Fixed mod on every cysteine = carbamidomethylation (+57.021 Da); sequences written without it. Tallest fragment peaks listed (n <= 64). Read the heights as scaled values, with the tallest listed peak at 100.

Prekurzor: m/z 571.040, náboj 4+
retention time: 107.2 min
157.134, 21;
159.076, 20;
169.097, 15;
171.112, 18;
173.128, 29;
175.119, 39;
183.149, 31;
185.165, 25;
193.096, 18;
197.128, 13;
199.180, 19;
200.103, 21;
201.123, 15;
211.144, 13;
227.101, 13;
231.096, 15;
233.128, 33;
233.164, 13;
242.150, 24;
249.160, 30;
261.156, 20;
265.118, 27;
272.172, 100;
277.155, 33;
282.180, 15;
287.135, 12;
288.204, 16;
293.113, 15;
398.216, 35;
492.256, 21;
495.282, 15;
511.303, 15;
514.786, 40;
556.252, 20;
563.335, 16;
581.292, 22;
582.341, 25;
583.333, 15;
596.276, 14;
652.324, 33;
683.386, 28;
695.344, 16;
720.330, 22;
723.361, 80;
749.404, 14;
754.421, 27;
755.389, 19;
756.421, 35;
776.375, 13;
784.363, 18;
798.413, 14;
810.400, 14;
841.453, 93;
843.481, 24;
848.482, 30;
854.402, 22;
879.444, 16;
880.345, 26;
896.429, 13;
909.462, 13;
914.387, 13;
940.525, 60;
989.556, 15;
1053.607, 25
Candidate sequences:
  ALQHMAAMSSAQ[Deamidated]IVSATAIHNK | 0.60
  ALQHMAAMSSAQIVSATAIHNK selected as M+1 | 0.35
The 1 Da shift has two readings: isotope or deamidation.
Taxon: Homo sapiens
Fragment ions for the leading candidate:
157.13	a2
261.16	y2
398.22	y3
511.30	y4
581.29	b5
582.34	y5
652.32	b6
683.39	y6
723.36	b7
754.42	y7
841.45	y8
854.40	b8
940.53	y9
1053.61	y10

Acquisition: In terms of species, the sample is from Homo sapiens. Sample conditions: strain: OVISE; material: cultured cells; genotype: ARID1A mutant with tet-inducible wild-type ARID1A; treatment: vehicle (DMSO); time: 96 h; medium: RPMI 1640 with 10% fetal calf serum. Protein digestion was performed with trypsin. Fragment ions were generated by HCD.